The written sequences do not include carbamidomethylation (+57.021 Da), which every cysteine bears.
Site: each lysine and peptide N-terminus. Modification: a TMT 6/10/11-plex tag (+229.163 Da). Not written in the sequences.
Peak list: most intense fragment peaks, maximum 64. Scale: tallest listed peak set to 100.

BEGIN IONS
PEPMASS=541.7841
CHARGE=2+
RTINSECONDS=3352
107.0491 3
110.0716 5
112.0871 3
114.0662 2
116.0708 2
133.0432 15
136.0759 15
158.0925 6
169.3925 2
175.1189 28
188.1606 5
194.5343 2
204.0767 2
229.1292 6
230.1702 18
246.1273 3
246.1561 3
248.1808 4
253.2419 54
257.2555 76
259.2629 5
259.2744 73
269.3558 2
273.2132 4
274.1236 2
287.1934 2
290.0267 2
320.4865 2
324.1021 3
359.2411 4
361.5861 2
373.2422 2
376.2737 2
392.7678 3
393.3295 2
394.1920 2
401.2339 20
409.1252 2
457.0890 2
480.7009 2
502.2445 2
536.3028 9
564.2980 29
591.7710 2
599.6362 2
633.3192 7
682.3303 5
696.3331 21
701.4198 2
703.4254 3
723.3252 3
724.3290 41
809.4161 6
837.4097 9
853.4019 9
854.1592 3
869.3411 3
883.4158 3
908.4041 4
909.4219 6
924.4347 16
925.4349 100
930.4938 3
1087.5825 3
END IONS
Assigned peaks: y1 175.12, y2 246.16, y3 359.24, y5 682.33, b1 287.19, b2 401.23, b3 564.30, b4 724.33, b5 837.41, y1-NH3 158.09, y2-NH3 229.13, y4-NH3 502.24, a2 373.24, a3 536.30, a4 696.33, a5 809.42, immonium R-NH3 112.09, immonium C(cam) 133.04, immonium Y 136.08, cleaved tag 230.17
Assignment: GNYCIAR
Est. probability: 0.99
Other contenders: n/a
Mass error: -0.5 ppm
Share of listed intensity explained: 36%
Precursor neutral mass: 1081.554 Da

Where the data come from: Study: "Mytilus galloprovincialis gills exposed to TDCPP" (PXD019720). Biological source: Mytilus galloprovincialis. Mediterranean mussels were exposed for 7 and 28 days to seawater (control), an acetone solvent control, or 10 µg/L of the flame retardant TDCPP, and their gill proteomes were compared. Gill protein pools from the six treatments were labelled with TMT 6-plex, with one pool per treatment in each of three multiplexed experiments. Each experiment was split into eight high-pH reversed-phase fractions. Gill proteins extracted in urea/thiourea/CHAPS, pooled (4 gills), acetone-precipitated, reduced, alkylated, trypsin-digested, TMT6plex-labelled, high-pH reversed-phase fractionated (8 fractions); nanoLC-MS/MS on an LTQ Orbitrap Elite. Conditions of this sample: run type: fraction series; material: gills; mixed conditions: control, solvent control (acetone) and TDCPP 10 µg/L at 7 and 28 days; extract: high pH reversed-phase peptide fraction; fraction: fraction 8. The enzyme used for digestion was trypsin. Spectra were acquired on LTQ Orbitrap Elite.